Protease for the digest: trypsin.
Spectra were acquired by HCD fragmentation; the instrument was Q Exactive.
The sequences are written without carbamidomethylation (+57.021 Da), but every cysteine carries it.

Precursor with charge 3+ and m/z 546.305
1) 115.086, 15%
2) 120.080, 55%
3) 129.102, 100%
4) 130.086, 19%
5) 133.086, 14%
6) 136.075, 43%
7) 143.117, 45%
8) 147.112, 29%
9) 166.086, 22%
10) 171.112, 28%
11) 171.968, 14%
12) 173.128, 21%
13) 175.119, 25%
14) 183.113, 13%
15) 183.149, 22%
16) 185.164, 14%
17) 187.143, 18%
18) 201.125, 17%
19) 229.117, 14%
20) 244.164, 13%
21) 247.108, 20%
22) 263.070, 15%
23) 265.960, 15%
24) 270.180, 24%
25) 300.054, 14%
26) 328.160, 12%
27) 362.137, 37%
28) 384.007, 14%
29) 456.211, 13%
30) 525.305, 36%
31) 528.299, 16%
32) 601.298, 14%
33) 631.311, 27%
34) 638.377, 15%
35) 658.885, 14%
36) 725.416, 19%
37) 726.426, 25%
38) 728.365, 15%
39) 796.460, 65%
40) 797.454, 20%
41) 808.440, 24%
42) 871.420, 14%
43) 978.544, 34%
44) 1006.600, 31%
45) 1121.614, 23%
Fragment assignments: 147.112 = y1 +K, 525.305 = y4 +SYK, 638.377 = y5 +I, 725.416 = y6 +S, 796.460 = y7 +A, 1006.600 = y9 +PI, 1121.614 = y10 +D, 270.180 = b3 +VGI, 631.311 = b6 +VM[Oxidation]D, 728.365 = b7 +P, 130.086 = y1-NH3, 129.102 = a2, 143.117 = int. GI-CO, 171.112 = int. GI, 173.128 = int. SI-CO, 183.113 = int. SI-H2O, 201.125 = int. SI, 263.070 = int. M[Oxidation]D, 362.137 = int. VM[Oxidation]D, 136.075 = immonium Y
Candidate sequences:
#1 VGIVM[Oxidation]DPIASISYKK (confidence 99%)
Calculated mass: 1635.8906 Da; Intensity explained: 57%; Backbone bonds with an ion: 9 of 14; Measured neutral mass: 1635.893 Da; Order not shown by the fragments: V1-I3, V4-M5, S12-K14